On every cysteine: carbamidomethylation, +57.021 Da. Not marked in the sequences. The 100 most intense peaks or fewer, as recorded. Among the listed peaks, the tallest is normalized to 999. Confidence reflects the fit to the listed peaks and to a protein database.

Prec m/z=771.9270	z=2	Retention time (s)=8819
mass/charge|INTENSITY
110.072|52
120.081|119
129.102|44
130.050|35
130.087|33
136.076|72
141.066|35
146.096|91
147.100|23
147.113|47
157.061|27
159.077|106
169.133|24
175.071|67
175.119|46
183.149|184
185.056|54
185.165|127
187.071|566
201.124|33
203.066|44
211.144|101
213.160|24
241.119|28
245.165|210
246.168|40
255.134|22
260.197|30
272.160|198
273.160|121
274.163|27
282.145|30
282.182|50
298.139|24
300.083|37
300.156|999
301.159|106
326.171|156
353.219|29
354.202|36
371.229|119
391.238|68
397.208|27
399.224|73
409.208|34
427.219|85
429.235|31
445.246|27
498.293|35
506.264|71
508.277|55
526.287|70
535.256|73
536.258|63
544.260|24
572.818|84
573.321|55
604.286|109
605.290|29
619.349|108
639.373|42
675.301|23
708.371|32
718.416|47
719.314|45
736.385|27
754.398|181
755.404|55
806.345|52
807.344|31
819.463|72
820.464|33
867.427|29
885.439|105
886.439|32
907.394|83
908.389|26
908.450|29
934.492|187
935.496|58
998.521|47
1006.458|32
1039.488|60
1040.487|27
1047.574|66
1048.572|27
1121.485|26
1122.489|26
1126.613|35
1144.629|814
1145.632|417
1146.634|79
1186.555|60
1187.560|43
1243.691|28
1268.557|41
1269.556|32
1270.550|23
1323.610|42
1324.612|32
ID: GELVPLDTVLDMIK
ID confidence: 99%
Modifications: none
Chemical formula: C69H119N15O22S
Error: +1.3 ppm
Intensity explained: 64%
Taxon: Dicentrarchus labrax
Precursor neutral mass: 1541.839 Da
Stretches of unproven order: G1-E2
Annotated peaks:
129.102	y1-18
130.087	y1-17
147.113	y1
159.077	a2
183.149	internal PL-28
185.165	internal LV-28
187.071	b2
201.124	internal TV
211.144	internal PL
213.160	internal LV
260.197	y2
272.160	a3
282.145	b3-18
300.156	b3
301.159	b3 isotope
326.171	internal PLD
371.229	a4
391.238	y3
399.224	b4
427.219	internal PLDT
429.235	internal LDTV
506.264	y4
526.287	internal PLDTV
572.818	y10^2
573.321	y10^2 isotope
619.349	y5
639.373	internal PLDTVL
718.416	y6
819.463	y7
820.464	y7 isotope
934.492	y8
935.496	y8 isotope
1047.574	y9
1048.572	y9 isotope
1126.613	y10-18
1144.629	y10
1145.632	y10 isotope
1146.634	y10 2nd isotope
1243.691	y11

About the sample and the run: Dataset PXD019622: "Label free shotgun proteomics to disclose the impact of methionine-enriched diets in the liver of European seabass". The analysed material came from Dicentrarchus labrax. Sample details: material: liver; time: 85 days of feeding. Proteolysis: trypsin. For these measurements the instrument was Q Exactive.